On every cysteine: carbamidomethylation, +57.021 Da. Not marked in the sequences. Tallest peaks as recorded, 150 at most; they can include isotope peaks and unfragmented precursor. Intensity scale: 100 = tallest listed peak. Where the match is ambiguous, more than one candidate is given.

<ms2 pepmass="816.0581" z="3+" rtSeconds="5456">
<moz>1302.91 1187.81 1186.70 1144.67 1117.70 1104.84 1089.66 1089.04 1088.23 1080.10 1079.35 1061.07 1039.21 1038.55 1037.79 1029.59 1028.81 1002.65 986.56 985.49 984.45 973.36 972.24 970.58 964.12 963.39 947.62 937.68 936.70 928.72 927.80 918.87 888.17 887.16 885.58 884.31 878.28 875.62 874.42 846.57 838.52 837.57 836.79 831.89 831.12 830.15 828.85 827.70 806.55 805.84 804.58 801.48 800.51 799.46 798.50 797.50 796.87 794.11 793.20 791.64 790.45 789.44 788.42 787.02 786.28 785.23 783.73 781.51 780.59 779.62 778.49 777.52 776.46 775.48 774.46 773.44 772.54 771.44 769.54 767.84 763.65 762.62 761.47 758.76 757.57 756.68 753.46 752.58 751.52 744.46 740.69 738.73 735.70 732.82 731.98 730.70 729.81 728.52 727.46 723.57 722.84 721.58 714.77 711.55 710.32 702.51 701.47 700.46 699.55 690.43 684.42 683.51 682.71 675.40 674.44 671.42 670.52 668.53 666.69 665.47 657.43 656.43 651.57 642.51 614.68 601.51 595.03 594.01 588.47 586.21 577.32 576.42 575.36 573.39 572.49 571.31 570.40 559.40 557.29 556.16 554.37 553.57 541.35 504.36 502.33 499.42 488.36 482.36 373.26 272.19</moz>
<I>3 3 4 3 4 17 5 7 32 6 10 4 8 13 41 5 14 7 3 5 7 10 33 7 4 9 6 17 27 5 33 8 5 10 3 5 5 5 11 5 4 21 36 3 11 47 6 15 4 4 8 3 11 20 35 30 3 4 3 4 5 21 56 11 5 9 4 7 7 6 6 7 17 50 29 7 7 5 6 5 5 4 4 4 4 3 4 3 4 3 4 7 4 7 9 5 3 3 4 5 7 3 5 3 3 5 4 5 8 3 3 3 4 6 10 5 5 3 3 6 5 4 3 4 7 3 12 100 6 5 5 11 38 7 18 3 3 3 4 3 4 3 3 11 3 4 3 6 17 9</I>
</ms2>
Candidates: {"R[Methyl]QECSIPVCGQDQVTVAMTPR": "50%", "RQE[Methyl]CSIPVCGQDQVTVAMTPR": "35%"}
Localization is not certain.
From protein: Prothrombin (F2, P00734); Position in protein: 178-198
Ion assignments (best match):
788.42 → b6
775.48 → y7
830.15 → y15++
1037.79 → b18++
575.36 → y5
836.79 → b14++
972.24 → b17++
1088.23 → b19++
936.70 → b16++
789.44 → b6 M+1
373.26 → y3
776.46 → y7 M+1
827.70 → b14-H2O++
787.02 → b13++
874.42 → y8
576.42 → y5 M+1
504.36 → y4
674.44 → y6
887.16 → b15++
272.19 → y2
731.98 → y13++
1002.65 → y9
1117.70 → y10
885.58 → b7
1144.67 → b9

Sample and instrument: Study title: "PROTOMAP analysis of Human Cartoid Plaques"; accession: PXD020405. Taxonomy: Homo sapiens. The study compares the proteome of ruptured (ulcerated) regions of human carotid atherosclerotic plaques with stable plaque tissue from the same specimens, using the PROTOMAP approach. Sample details: material: carotid atherosclerotic plaque tissue; clinical group: carotid atherosclerosis; method: SDS-PAGE in-gel tryptic digest, label-free LC-MS/MS; fraction: gel band 6. Digestion was done with trypsin. The technique used to fragment the peptides was CID. Fragment m/z values are accurate only to about 0.5.